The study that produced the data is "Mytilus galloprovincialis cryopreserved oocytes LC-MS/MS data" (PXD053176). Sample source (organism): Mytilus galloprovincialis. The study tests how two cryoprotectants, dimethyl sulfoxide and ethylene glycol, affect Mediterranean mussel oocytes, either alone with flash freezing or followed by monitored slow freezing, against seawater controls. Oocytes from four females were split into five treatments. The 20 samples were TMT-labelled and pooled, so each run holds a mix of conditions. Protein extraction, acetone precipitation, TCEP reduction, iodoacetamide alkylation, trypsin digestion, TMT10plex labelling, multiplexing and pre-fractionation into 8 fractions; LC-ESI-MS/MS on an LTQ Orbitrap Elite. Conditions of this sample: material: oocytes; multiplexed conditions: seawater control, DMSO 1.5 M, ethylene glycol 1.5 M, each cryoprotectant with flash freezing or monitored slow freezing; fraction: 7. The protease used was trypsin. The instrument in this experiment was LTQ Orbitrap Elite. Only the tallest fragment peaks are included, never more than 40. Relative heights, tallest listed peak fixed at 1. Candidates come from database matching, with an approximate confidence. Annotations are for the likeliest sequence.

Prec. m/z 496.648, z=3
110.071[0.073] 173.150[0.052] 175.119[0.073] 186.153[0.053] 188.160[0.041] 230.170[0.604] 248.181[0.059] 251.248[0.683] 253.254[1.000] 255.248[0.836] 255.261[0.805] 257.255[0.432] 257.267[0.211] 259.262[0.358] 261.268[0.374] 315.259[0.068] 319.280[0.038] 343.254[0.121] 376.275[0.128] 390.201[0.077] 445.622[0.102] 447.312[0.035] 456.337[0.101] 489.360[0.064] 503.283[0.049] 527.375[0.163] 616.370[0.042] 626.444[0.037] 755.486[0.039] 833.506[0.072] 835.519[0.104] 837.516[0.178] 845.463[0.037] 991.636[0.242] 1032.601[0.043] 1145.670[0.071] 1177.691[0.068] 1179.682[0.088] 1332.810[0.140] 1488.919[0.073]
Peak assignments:
* 175.119 = y1
* 230.170 = intact tag
* 315.259 = a1
* 343.254 = b1
* 456.337 = b2
* 527.375 = b3
* 626.444 = b4
* 755.486 = b5
* 845.463 = y5-NH3
* 1032.601 = y7
Top candidate: (tmt)-LLAVESNK(tmt)R (confidence 0.90)
Elemental formula: C60[13C]8H120N16[15N]2O18 | Theoretical neutral mass: 1486.9237 Da | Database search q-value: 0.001 | Taxon: Mytilus galloprovincialis | Observed mass: 1486.922 Da